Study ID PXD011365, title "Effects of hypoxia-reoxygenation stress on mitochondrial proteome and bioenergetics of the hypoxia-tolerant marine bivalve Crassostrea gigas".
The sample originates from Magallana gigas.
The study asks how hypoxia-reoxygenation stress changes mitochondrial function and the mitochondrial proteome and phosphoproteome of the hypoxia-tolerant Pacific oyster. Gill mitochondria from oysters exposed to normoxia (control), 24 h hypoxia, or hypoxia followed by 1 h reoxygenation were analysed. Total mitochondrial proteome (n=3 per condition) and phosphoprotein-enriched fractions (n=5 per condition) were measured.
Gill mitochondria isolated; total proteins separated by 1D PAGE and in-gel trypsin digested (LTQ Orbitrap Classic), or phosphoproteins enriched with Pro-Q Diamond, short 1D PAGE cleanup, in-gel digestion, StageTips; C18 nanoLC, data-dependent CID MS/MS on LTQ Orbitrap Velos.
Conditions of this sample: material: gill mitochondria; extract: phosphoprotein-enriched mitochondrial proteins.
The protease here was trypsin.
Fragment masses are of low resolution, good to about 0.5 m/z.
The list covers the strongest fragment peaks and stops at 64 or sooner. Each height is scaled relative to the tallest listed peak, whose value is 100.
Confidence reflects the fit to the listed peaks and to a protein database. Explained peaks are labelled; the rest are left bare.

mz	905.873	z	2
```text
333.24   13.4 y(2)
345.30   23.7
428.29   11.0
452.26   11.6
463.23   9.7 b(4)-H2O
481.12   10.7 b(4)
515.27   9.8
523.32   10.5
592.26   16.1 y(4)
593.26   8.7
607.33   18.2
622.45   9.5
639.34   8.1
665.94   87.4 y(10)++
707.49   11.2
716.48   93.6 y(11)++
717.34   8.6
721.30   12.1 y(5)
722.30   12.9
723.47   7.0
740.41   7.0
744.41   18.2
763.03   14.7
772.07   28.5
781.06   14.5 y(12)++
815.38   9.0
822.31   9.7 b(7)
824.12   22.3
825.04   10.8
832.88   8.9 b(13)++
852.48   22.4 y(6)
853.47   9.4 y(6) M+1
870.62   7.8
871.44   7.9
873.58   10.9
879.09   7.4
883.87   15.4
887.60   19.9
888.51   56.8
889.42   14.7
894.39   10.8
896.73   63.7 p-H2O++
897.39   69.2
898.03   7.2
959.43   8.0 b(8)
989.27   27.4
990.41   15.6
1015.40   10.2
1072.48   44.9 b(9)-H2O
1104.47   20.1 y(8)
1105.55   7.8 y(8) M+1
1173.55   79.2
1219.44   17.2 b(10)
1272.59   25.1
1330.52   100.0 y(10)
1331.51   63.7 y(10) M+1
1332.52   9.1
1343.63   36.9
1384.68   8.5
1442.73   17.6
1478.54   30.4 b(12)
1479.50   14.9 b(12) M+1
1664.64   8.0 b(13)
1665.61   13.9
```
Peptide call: YSETPEDHMEC(cam)VWK
Confidence in the match: high
Mods: carbamidomethylation on C11 | Theoretical neutral mass: 1809.7338 Da | Explained intensity: 48% | Neutral mass: 1809.731 Da | Residues the ladder does not order: Y1-S2, P5-E6, C11-V12